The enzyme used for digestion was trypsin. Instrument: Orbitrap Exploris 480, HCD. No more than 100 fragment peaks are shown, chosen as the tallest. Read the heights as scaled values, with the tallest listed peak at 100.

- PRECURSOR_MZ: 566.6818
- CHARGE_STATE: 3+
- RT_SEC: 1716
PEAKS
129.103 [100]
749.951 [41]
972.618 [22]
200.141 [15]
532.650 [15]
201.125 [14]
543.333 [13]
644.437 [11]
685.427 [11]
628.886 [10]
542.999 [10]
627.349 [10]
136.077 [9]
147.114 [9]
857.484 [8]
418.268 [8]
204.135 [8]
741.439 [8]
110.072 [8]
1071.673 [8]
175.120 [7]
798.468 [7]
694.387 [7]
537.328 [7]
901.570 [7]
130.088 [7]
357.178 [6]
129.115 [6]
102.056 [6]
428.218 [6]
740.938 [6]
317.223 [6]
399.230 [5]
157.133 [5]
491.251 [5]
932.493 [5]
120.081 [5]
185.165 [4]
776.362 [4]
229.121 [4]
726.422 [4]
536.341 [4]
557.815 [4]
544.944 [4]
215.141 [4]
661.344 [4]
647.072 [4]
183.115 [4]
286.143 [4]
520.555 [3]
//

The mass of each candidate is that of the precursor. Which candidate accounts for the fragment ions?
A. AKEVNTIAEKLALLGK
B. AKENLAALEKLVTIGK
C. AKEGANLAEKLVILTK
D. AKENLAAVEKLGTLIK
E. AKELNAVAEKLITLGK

E, AKELNAVAEKLITLGK. Count of matched b and y ions: 6 for A, 10 for B, 6 for C, 10 for D and 16 for E.

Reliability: confident, 99%
Identified fragments:
ion	m/z
y1 +K	147.114
y2 +G	204.135
y3 +L	317.223
y4 +T	418.268
y6 +LI	644.437
y8 +EK	901.570
y9 +A	972.618
y10 +V	1071.673
y10^2	536.341
y12^2 +NA	628.886
y13^2 +L	685.427
y14^2 +E	749.951
y15^3 +K	542.999
b2 +AK	200.141
b6	627.349
b7 +V	726.422
b8^2 +A	399.230
y1-18	129.103
y1-17	130.088
y4-17^2	201.125
y14-18^2	740.938
y14-17^2	741.439
b2-17	183.115
int IT	215.141
int ELN	357.178
int ELNA	428.218
immonium E	102.056
y15^3 M+1	543.333